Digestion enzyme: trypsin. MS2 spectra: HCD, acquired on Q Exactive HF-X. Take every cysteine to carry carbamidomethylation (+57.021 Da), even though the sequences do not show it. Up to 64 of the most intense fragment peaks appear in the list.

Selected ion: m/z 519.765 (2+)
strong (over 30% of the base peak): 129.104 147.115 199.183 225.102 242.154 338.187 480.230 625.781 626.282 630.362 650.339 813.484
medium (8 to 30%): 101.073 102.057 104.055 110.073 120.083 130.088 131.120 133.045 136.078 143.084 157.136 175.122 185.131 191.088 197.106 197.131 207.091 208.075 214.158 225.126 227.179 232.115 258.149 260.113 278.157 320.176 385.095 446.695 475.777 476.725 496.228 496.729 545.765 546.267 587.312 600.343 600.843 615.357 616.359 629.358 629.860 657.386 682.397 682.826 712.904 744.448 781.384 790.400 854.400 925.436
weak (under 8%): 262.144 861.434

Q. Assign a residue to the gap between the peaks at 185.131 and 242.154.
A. Between the peaks lies a gap of 57.023, matching glycine (G), for which the residue mass is 57.021.

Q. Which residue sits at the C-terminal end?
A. Arginine, symbol R.

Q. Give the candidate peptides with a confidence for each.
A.
#1 LAGM(ox)GISMSR [fairly high, 95%]

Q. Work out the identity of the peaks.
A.
104.055	immonium M
157.136	a2
175.122	y1
185.131	b2
214.158	a3
242.154	b3
480.230	y4
650.339	y6
790.400	y8-CH4SO
854.400	y8
861.434	y9-CH4SO
925.436	y9

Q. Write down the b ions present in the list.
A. b2 and b3.

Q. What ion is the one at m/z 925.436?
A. Ion y9 is the peak at m/z 925.436: the last 9 residues (AGMGISMSR), charge 1+.

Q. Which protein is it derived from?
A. GTPase HflX (hflX, A0A2X0R3B1, Brochothrix thermosphacta), residues 130 to 139.